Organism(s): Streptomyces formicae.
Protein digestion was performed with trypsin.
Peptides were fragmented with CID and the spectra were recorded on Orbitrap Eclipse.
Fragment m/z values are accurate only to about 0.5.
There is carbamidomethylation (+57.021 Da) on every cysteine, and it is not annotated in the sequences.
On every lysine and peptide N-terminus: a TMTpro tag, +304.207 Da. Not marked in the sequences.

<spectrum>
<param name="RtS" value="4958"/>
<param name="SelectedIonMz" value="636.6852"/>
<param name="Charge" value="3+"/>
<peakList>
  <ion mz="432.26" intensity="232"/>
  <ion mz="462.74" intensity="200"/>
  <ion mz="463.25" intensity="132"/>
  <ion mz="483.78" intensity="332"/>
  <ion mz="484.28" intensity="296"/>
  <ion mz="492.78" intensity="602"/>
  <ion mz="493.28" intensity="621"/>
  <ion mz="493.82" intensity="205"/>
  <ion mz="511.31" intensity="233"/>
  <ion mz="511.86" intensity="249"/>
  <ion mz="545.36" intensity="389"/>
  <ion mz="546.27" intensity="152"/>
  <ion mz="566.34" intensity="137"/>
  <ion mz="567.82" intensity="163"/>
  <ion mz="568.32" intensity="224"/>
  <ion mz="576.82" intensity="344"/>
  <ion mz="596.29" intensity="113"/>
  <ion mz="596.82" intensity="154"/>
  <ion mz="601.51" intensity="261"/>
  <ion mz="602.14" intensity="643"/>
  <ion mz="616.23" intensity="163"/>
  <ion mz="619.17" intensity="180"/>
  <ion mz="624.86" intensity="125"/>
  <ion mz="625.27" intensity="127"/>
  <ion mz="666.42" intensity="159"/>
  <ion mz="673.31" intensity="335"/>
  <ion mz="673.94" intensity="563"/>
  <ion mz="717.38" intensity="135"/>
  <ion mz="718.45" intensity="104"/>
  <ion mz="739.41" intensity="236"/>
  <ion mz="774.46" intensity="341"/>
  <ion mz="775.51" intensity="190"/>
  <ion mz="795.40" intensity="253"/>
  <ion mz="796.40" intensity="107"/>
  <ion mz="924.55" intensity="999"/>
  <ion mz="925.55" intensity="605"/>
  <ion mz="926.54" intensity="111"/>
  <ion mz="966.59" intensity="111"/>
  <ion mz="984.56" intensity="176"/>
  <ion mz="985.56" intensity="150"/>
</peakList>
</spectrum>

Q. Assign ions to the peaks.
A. {"432.26": "y3", "545.36": "y4", "616.23": "y5", "717.38": "y6", "774.46": "y7", "984.56": "y9", "492.78": "y9++", "666.42": "b3", "795.40": "b4", "924.55": "b5", "567.82": "b7++", "596.29": "b8++", "739.41": "b11++", "966.59": "y9-H2O", "673.31": "b10-H2O++", "546.27": "y4 M+1", "775.51": "y7 M+1", "796.40": "b4 M+1", "925.55": "b5 M+1"}

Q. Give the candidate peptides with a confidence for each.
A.
1) TLFEEPIGTAIEQR, secure

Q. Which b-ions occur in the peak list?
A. b3, b4, b5, b7, b8 and b11.

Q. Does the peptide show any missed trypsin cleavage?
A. None present.

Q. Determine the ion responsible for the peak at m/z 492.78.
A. Ion: y9++. m/z: 492.78. Corresponds to the last 9 residues (PIGTAIEQR), charge 2+.